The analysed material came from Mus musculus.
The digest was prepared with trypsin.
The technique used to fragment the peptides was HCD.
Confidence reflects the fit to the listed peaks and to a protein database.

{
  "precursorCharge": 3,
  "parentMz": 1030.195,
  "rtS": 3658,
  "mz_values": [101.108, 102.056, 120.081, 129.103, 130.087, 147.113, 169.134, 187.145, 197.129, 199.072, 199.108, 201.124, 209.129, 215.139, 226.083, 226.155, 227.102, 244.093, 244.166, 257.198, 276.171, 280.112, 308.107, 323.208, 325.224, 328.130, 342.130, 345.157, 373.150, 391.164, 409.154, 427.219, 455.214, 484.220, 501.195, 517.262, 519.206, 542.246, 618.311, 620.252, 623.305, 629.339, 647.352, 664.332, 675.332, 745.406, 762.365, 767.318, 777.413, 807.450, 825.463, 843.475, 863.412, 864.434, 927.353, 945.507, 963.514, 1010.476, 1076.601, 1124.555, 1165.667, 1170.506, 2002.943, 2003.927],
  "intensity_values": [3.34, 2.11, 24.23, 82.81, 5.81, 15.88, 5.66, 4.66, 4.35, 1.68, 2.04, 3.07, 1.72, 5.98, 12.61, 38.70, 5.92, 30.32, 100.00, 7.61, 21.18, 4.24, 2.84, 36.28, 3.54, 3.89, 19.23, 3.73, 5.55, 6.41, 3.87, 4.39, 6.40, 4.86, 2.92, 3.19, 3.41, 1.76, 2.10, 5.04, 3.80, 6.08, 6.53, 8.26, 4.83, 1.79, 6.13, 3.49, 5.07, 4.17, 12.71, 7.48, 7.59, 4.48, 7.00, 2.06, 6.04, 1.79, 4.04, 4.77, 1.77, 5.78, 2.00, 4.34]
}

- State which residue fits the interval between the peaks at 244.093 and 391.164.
  Between the peaks lies a gap of 147.071, matching phenylalanine (F), for which the residue mass is 147.068.

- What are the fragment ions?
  [(101.108, "imm K"), (102.056, "a1"), (120.081, "imm F"), (129.103, "y1-H2O"), (130.087, "y1-NH3"), (147.113, "y1"), (169.134, "internal-PV-CO"), (197.129, "internal-PV"), (199.108, "internal-PE-CO"), (201.124, "internal-LS"), (226.083, "b2-H2O"), (226.155, "y2-H2O"), (227.102, "internal-PE"), (244.093, "b2"), (244.166, "y2"), (257.198, "internal-KK"), (276.171, "internal-FK"), (280.112, "internal-C[Carbamidomethyl]F-CO"), (308.107, "internal-C[Carbamidomethyl]F"), (323.208, "internal-PPK"), (325.224, "internal-KPV"), (342.130, "internal-PED"), (373.150, "b3-H2O"), (391.164, "b3"), (409.154, "internal-C[Carbamidomethyl]FT"), (455.214, "internal-PEDL"), (517.262, "y5"), (542.246, "internal-PEDLS"), (618.311, "y6"), (629.339, "b5-H2O"), (647.352, "b5"), (664.332, "internal-PPKPED"), (675.332, "y7"), (762.365, "y8"), (825.463, "b7-H2O"), (843.475, "b7"), (863.412, "y9"), (1010.476, "y10"), (1165.667, "b10"), (1170.506, "y11")]

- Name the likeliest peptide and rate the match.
  1. ENFKKPVPPKPEDLSVIC[Carbamidomethyl]FTSGTTGDPK - high, 99%

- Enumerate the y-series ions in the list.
  y1, y2, y5, y6, y7, y8, y9, y10 and y11.

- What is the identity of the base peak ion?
  Ion y2 is the peak at m/z 244.166: the last 2 residues (PK), charge 1+.